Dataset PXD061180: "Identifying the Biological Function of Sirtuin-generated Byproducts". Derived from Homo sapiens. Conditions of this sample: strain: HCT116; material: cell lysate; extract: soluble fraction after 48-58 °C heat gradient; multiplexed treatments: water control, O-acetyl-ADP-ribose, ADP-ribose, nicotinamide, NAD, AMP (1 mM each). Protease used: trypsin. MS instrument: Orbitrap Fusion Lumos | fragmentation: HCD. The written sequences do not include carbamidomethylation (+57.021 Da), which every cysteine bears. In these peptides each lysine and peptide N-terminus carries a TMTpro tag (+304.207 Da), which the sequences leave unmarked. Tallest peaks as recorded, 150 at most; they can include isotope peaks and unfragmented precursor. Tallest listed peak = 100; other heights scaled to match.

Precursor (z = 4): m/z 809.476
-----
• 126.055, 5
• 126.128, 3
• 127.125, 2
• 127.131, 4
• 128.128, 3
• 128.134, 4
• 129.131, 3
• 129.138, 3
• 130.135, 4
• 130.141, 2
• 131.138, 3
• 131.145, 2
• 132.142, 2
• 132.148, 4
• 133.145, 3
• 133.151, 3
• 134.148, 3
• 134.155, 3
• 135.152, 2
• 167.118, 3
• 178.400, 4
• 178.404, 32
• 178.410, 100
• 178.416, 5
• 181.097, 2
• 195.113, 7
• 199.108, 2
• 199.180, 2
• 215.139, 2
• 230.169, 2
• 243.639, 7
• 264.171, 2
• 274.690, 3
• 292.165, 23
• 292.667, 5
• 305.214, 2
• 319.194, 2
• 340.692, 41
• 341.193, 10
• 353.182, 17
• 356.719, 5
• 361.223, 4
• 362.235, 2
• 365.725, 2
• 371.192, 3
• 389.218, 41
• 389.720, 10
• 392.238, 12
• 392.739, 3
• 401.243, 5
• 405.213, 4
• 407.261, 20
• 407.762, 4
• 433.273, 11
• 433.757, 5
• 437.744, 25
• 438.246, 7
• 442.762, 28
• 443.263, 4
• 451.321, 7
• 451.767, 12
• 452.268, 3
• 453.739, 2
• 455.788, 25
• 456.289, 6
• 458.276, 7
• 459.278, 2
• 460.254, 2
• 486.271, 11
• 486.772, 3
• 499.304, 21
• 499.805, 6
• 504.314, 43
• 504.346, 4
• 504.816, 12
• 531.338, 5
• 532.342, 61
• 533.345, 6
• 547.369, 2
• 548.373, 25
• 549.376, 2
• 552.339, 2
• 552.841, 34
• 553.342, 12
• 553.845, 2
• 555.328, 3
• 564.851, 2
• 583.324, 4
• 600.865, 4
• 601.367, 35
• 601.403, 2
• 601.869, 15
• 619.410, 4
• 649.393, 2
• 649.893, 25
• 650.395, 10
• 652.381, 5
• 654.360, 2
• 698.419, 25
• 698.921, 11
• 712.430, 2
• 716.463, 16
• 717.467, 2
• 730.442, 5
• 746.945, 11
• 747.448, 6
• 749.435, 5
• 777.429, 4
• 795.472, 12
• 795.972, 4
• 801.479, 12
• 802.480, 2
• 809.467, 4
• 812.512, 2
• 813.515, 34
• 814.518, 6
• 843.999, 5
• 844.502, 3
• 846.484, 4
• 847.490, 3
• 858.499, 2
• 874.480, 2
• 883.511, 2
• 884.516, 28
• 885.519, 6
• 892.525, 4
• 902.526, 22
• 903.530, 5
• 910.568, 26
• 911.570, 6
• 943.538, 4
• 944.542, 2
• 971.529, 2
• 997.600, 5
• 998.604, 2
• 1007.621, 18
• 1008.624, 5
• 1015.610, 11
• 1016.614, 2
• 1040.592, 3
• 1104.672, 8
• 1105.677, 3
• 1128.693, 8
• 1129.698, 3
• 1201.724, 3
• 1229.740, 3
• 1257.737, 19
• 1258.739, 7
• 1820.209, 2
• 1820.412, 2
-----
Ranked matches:
- GAVPTATIIEPPPPPPPPPPPPPPAPK | secure
Elemental formula: C143[13C]14H246N30[15N]4O38
Backbone bonds with an ion: 24 of 26
Source protein: Formin-binding protein 4 (FNBP4, Q8N3X1)
Position in protein: 895-921
Peak identities:
m/z 451.321: y1
m/z 548.373: y2
m/z 274.690: y2++
m/z 619.410: y3
m/z 716.463: y4
m/z 813.515: y5
m/z 407.261: y5++
m/z 910.568: y6
m/z 455.788: y6++
m/z 1007.621: y7
m/z 504.314: y7++
m/z 1104.672: y8
m/z 552.841: y8++
m/z 1201.724: y9
m/z 601.367: y9++
m/z 649.893: y10++
m/z 698.419: y11++
m/z 746.945: y12++
m/z 795.472: y13++
m/z 843.999: y14++
m/z 892.525: y15++
m/z 362.235: b1
m/z 433.273: b2
m/z 532.342: b3
m/z 730.442: b5
m/z 801.479: b6
m/z 902.526: b7
m/z 1015.610: b8
m/z 1128.693: b9
m/z 1257.737: b10
m/z 601.403: y3-H2O
m/z 712.430: b5-H2O
m/z 884.516: b7-H2O
m/z 997.600: b8-H2O
m/z 504.346: a3
m/z 1229.740: a10
m/z 167.118: internal-PP-CO
m/z 181.097: internal-PT-H2O
m/z 195.113: internal-PP
m/z 199.108: internal-PT
m/z 215.139: internal-TI
m/z 292.165: internal-PPP
m/z 371.192: internal-PTAT
m/z 389.218: internal-PPPP
m/z 460.254: internal-PPPPA
m/z 486.271: internal-PPPPP
m/z 583.324: internal-PPPPPP
m/z 305.214: intact tag
m/z 126.128: reporter
m/z 127.125: reporter
m/z 127.131: reporter
m/z 128.128: reporter
m/z 128.134: reporter
m/z 129.131: reporter
m/z 129.138: reporter
m/z 130.135: reporter
m/z 130.141: reporter
m/z 131.138: reporter
m/z 131.145: reporter
m/z 132.142: reporter
m/z 132.148: reporter
m/z 133.145: reporter
m/z 133.151: reporter
m/z 134.148: reporter
m/z 134.155: reporter
m/z 135.152: reporter
m/z 407.762: y5++ isotope
m/z 456.289: y6++ isotope
m/z 504.816: y7++ isotope
m/z 533.345: b3 isotope
m/z 549.376: y2 isotope
m/z 553.342: y8++ isotope
m/z 553.845: y8++ 2nd isotope
m/z 601.869: y9++ isotope
m/z 650.395: y10++ isotope
m/z 698.921: y11++ isotope
m/z 717.467: y4 isotope
m/z 747.448: y12++ isotope
m/z 795.972: y13++ isotope
m/z 802.480: b6 isotope
m/z 814.518: y5 isotope
m/z 844.502: y14++ isotope
m/z 885.519: b7-H2O isotope
m/z 903.530: b7 isotope
m/z 911.570: y6 isotope
m/z 998.604: b8-H2O isotope
m/z 1008.624: y7 isotope
m/z 1016.614: b8 isotope
m/z 1105.677: y8 isotope
m/z 1129.698: b9 isotope
m/z 1258.739: b10 isotope